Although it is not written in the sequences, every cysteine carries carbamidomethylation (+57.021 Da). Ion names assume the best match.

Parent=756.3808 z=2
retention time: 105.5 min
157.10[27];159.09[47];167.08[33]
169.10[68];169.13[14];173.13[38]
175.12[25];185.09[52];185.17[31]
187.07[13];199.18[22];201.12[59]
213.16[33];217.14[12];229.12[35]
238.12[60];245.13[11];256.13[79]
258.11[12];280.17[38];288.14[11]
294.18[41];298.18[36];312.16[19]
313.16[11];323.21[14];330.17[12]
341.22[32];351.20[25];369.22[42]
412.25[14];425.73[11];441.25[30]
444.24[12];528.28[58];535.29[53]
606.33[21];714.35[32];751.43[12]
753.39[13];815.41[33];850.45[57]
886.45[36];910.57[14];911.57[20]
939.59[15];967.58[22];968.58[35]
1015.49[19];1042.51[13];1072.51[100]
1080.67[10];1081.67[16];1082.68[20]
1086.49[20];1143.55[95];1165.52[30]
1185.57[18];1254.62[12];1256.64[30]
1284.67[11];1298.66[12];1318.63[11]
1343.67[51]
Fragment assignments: y2 at 294.18, y3 at 441.25, y4 at 528.28, y6 at 815.41, y7 at 886.45, y8 at 1015.49, y9 at 1072.51, y10 at 1143.55, y11 at 1256.64, y12 at 1343.67, b2 at 169.10, b3 at 256.13, b4 at 369.22, b3-H2O at 238.12, b4-H2O at 351.20, a4 at 341.22, int PS-CO at 157.10, int PS-H2O at 167.08, int SL-CO at 173.13, int PS at 185.09, int GE at 187.07, int SL at 201.12, int AGE at 258.11, int PSL-H2O at 280.17, int TW at 288.14, int PSL at 298.18, imm W at 159.09
Rank 1: APSLAGEATWSFFK (prob. 0.99)
Monoisotopic mass: 1510.7456 Da
Mass error: +0.9 ppm
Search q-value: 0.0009
Neutral mass: 1510.747 Da
Peptide ends: one end was not made by the enzyme

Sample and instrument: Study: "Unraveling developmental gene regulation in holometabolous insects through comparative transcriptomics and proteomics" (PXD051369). Sample origin: Bombyx mori. Sample conditions: material: whole animal; time: pupa, day 3 post-pupation; stage: pupa. The proteins were cleaved with trypsin. Which instrument and fragmentation? Orbitrap Exploris 480 and HCD.